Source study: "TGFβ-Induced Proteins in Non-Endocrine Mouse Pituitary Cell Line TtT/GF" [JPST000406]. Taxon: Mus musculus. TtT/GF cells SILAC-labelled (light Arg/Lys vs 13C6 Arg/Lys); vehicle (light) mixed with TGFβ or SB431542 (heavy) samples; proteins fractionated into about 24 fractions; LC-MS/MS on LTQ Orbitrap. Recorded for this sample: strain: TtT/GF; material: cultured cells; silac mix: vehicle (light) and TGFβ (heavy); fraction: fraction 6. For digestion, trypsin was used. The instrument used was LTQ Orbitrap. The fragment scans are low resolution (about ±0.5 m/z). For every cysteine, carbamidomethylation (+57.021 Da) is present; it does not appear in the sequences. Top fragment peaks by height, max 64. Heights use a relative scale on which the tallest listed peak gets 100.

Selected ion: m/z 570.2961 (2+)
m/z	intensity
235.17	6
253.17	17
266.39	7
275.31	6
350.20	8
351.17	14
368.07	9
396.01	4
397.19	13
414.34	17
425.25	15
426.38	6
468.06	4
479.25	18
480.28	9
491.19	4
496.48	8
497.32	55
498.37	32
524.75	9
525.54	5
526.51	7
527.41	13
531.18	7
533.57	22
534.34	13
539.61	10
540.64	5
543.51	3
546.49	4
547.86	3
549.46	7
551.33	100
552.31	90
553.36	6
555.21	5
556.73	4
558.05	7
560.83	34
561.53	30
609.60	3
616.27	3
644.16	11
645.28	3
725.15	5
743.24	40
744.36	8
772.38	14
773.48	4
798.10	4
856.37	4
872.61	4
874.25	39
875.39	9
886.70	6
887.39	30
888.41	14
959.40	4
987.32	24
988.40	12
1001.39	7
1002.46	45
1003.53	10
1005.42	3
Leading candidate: HDDYLVMLK[Label:13C(6)] (0.99)
PTMs: a heavy SILAC label on K9
Chemical formula: C45[13C]6H80N12O15S
Calculated mass: 1138.5788 Da
Precursor error: -1.0 ppm
Matched intensity: 40%
Bonds covered: 8 of 8
Protein match: RNA transcription, translation and transport factor protein (RTRAF, Q9CQE8)
Location: 146-154
Protein's organism: Mus musculus
Stretches of unproven order: none
Peak labels: [(253.17, "b2"), (368.07, "b3"), (397.19, "y3"), (479.25, "y4-NH3"), (531.18, "b4"), (560.83, "precursor-H2O 2+"), (644.16, "b5"), (645.28, "b5 isotope"), (725.15, "b6-H2O"), (743.24, "b6"), (744.36, "b6 isotope"), (772.38, "y6"), (773.48, "y6 isotope"), (856.37, "b7-H2O"), (874.25, "b7"), (875.39, "b7 isotope"), (887.39, "y7"), (888.41, "y7 isotope"), (959.40, "a8"), (987.32, "b8"), (988.40, "b8 isotope"), (1002.46, "y8"), (1003.53, "y8 isotope")]